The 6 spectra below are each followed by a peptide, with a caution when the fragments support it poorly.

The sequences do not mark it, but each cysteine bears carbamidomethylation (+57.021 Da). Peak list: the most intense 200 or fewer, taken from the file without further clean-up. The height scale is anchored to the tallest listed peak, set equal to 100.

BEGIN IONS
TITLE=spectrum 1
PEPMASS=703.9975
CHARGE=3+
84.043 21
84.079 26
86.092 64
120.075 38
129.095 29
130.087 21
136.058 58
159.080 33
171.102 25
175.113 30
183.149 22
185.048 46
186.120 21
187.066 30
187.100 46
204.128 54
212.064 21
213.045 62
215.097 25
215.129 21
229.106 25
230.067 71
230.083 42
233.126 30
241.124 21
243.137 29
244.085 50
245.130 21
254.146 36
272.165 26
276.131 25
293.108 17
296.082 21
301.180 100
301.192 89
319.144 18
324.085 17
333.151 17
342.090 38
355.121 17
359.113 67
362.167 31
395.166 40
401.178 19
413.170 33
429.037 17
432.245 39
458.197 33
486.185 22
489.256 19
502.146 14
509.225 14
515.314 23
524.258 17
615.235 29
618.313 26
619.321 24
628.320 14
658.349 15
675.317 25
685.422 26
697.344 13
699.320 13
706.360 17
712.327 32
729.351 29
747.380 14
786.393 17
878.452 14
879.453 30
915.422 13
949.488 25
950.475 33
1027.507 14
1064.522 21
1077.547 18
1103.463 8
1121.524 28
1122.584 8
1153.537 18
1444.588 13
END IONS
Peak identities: 301.192: y3, 359.113: b3, 230.083: b2, 342.090: b3-NH3, 458.197: b4, 712.327: b7-NH3, 729.351: b7, 1121.524: y11, 675.317: y7, 130.087: y1-NH3, 212.064: b2-H2O, 245.130: y5++, 489.256: y5
Candidate: DNEVLGTM(ox)IGNFQGEGMPGK (confidence 0.90)

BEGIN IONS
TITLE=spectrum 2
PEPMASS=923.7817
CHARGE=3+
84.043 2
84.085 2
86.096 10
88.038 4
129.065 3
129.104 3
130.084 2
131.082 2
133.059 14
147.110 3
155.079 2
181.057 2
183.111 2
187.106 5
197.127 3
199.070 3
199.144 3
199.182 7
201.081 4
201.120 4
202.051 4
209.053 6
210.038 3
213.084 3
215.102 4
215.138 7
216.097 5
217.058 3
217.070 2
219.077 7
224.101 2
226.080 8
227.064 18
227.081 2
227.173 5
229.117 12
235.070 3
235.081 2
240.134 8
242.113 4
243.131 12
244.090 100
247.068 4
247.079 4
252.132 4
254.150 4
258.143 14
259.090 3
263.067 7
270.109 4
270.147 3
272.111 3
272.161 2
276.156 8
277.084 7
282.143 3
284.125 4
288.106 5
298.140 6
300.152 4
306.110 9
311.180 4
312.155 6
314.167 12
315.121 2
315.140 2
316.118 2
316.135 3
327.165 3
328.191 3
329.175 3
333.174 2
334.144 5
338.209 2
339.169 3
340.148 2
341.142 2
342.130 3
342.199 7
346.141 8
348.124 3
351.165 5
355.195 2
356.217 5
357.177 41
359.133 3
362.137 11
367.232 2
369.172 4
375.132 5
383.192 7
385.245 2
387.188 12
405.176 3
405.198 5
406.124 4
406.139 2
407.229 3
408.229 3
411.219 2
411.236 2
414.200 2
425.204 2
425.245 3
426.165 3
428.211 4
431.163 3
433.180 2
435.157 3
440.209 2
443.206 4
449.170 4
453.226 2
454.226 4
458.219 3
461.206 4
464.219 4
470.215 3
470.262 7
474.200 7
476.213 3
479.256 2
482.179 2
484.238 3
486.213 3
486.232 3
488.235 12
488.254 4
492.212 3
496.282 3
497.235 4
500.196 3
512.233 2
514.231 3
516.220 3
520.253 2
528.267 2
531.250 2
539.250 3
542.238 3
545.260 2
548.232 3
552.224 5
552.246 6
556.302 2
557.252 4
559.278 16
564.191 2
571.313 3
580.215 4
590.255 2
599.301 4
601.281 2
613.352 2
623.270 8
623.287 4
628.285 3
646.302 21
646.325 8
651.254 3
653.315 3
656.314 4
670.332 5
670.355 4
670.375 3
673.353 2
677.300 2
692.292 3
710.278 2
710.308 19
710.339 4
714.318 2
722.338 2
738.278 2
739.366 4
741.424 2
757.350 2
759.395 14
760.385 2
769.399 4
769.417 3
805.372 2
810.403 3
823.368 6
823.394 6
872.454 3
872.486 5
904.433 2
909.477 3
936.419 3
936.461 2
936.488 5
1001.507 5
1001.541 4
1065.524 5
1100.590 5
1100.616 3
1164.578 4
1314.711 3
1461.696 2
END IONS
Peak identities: 244.090: b2, 357.177: b3, 646.302: y6-CH4SO, 710.308: y6, 227.064: b2-NH3, 258.143: y2-H2O, 488.235: y4-CH4SO, 387.188: y3-H2O, 362.137: internal VM(ox)D, 86.096: Imm-L/I, 306.110: internal SAM(ox), 276.156: y2, 226.080: b2-H2O, 623.270: y5, 342.199: internal VEL, 470.262: b4, 823.394: y7, 670.332: b6, 334.144: internal SVM(ox), 216.097: a2, 356.217: internal IIE, 1065.524: y9, 1001.507: y9-CH4SO, 405.198: y3, 552.224: y4, 936.488: y8, 599.301: b5, 1164.578: y10, 406.124: internal M(ox)EE, 449.170: internal SVM(ox)D, 461.206: internal VM(ox)DV, 254.150: internal ISA-H2O, 769.399: b7, 88.038: a1, 435.157: internal SAM(ox)E, 316.135: internal SVM(ox)-H2O, 329.175: a3, 653.315: b6-NH3, 348.124: internal AM(ox)E, 147.110: y1, 339.169: b3-H2O, 692.292: y6-H2O, 909.477: b9-H2O, 227.081: b2-H2O iso1, 130.084: y1-NH3, 338.209: internal IIE-H2O, 340.148: b3-NH3, 385.245: internal LISA, 453.226: b4-NH3, 805.372: y7-H2O, 272.161: internal ISA
Candidate: DQIIEAVSAMSVM(ox)DVVELISAM(ox)EEK (confidence 0.55); or DQIIEAVSAM(ox)SVMDVVELISAM(ox)EEK (confidence 0.40)
The site of the modification is ambiguous.

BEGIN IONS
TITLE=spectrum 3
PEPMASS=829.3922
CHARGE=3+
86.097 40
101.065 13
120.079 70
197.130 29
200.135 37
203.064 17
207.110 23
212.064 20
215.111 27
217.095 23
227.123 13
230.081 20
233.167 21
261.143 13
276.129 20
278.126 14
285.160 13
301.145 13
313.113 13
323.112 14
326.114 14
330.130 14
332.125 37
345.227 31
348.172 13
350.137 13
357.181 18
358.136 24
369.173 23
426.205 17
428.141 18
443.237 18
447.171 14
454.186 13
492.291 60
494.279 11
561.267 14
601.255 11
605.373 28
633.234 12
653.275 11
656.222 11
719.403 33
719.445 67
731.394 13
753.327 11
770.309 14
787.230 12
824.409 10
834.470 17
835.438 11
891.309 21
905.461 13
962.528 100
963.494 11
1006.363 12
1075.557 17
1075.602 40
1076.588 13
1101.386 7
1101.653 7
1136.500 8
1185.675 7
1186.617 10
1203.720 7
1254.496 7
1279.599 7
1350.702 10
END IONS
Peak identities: 120.079: Imm-F, 492.291: y4, 86.097: Imm-L/I, 1075.602: y10, 332.125: b3-H2O, 345.227: y3, 605.373: y5, 215.111: y2-NH3, 358.136: internal GADN, 891.309: b8-H2O, 203.064: b2, 350.137: b3, 1186.617: y11-NH3, 1350.702: y12
Candidate: DSFDDTNNNLFQLGADNIFLGR (confidence 0.90)

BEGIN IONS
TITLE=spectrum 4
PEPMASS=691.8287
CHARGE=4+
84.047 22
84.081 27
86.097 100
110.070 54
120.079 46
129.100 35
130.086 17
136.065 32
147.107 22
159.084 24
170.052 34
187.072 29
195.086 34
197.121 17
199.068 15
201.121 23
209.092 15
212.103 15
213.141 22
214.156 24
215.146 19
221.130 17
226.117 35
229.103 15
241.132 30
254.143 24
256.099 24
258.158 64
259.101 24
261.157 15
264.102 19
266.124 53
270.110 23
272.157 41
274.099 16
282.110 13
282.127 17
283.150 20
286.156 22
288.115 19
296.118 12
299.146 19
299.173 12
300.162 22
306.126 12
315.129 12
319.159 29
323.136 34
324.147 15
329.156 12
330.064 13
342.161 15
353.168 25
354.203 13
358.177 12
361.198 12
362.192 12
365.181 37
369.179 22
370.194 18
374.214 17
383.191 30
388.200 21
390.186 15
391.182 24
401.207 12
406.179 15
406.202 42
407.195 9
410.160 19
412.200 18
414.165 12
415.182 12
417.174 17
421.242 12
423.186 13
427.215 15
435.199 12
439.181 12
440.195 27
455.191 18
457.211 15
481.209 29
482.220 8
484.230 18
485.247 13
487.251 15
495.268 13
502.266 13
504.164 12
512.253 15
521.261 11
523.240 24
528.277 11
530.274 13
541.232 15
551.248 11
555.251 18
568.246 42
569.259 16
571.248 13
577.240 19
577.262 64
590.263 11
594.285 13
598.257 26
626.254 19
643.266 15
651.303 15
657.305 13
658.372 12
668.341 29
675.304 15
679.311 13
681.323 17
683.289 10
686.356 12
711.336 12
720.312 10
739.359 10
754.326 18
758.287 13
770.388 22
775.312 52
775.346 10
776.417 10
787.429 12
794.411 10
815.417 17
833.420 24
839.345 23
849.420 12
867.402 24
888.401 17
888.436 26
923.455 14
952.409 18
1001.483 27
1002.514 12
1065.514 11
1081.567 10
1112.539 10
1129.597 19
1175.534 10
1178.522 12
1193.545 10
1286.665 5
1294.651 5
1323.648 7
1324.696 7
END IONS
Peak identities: 86.097: Imm-L/I, 577.262: y6, 258.158: a2, 110.070: Imm-H, 120.079: Imm-F, 406.202: y4, 195.086: y4-NH3++, 668.341: b6-H2O, 319.159: y3, 84.081: Imm-K-NH3, 833.420: b7, 286.156: b2, 952.409: y9, 130.086: y1-NH3, 374.214: internal ILM(ox), 815.417: b7-H2O, 657.305: y12-NH3++, 401.207: internal EGLT, 686.356: b6, 1175.534: y11-H2O, 1193.545: y11
Candidate: WVEGLTFIGESASGHQILM(ox)DGNSGDK (confidence 0.60)

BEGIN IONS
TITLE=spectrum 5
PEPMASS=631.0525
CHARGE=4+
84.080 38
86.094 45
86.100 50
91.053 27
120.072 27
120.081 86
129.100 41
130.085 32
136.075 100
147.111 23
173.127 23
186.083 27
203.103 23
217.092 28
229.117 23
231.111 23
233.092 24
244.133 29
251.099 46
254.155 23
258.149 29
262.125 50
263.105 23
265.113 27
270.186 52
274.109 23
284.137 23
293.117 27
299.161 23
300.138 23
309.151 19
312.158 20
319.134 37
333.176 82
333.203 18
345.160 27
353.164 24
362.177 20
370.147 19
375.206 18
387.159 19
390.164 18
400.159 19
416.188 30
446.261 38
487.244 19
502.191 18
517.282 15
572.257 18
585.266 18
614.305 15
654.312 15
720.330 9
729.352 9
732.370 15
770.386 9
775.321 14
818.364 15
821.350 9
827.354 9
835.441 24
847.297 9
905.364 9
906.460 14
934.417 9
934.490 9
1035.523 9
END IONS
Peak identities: 136.075: Imm-Y, 120.081: Imm-F, 333.176: y3, 270.186: b3, 86.094: Imm-L/I, 129.100: a2, 446.261: y4, 84.080: Imm-K-NH3, 130.085: y1-NH3, 244.133: y2-H2O, 835.441: y8, 147.111: y1, 375.206: internal LFN, 614.305: y6-NH3, 906.460: y9, 934.417: b9-NH3, 1035.523: y10
Candidate: GVLFNSGEFSGLDYEAGFNAIADK (confidence 0.90)

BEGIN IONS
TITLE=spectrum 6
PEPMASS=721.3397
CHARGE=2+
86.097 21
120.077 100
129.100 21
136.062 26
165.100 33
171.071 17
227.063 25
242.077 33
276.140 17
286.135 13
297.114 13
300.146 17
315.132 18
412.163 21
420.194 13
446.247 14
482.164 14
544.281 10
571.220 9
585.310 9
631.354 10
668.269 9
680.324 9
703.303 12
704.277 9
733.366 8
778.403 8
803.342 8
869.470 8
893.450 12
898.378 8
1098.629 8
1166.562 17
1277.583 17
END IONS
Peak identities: none
Candidate: no reliable match

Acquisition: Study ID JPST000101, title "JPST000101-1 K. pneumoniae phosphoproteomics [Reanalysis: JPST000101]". The sample derives from Klebsiella pneumoniae. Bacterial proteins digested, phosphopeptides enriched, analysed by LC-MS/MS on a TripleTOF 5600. The proteins underwent trypsin digestion. Mass spectrometer: TripleTOF 5600.